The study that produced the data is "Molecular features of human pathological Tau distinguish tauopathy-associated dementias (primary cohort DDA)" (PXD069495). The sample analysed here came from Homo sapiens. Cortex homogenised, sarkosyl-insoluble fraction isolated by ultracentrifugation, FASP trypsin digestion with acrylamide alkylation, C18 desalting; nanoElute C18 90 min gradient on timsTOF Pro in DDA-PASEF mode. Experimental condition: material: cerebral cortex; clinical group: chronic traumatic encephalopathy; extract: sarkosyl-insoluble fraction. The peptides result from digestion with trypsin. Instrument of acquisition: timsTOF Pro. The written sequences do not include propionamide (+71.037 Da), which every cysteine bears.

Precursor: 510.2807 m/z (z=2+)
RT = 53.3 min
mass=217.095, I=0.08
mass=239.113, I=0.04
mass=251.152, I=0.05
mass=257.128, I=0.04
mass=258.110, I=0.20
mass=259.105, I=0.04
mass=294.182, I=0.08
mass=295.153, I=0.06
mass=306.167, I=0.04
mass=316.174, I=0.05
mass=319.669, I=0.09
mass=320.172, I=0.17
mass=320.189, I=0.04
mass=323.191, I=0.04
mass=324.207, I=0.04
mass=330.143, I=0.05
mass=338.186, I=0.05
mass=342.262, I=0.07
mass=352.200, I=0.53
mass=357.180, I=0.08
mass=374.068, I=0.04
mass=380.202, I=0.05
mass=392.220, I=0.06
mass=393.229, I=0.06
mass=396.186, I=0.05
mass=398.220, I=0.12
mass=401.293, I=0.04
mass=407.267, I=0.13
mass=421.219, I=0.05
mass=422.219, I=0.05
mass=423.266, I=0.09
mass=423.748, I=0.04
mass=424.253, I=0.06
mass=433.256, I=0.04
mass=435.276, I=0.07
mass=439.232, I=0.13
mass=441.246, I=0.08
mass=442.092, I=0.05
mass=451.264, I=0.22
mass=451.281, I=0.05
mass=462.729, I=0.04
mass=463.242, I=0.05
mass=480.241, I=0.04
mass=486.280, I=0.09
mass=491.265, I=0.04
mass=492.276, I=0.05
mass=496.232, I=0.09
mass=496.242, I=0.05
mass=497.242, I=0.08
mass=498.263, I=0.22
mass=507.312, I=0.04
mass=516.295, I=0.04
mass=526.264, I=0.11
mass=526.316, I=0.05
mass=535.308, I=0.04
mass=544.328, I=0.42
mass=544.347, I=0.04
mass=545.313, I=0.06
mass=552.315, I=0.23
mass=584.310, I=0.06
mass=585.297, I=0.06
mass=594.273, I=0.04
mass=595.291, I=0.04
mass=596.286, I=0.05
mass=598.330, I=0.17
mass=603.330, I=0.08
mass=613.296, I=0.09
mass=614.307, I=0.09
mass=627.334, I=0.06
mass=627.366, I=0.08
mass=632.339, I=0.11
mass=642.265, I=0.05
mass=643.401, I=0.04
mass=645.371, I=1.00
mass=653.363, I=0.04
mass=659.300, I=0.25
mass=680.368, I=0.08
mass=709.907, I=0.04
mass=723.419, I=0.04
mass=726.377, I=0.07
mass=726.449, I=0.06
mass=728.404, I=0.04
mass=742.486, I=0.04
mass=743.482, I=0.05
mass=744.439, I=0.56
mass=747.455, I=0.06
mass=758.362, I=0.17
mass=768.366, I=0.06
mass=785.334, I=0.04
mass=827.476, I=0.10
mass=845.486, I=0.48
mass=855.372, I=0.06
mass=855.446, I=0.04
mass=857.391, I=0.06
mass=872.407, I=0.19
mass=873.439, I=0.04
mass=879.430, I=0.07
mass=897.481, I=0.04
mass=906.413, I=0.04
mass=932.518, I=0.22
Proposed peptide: SSTVTHLFK (99%)
Modified residues: none
Error: +2.1 ppm
Share of listed intensity explained: 48%
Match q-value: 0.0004
Protein match: Proteasome subunit alpha type-6 (PSMA6, P60900)
Location: 63-71
Neutral mass: 1018.547 Da
Specificity: one end was not made by the enzyme
Order not shown by the fragments: none
Peaks accounted for: b3-H2O 258.110 | y2 294.182 | y5++ 323.191 | internal-THL 352.200 | b4-H2O 357.180 | internal-HLF 398.220 | y3 407.267 | internal-TVTH 439.232 | internal-VTHL 451.264 | y4-H2O 526.316 | y4 544.328 | a6 585.297 | b6-H2O 595.291 | b6 613.296 | y5-H2O 627.366 | y5 645.371 | b7 726.377 | y6 744.439 | y7-H2O 827.476 | y7 845.486 | b8-H2O 855.446 | b8 873.439 | y8 932.518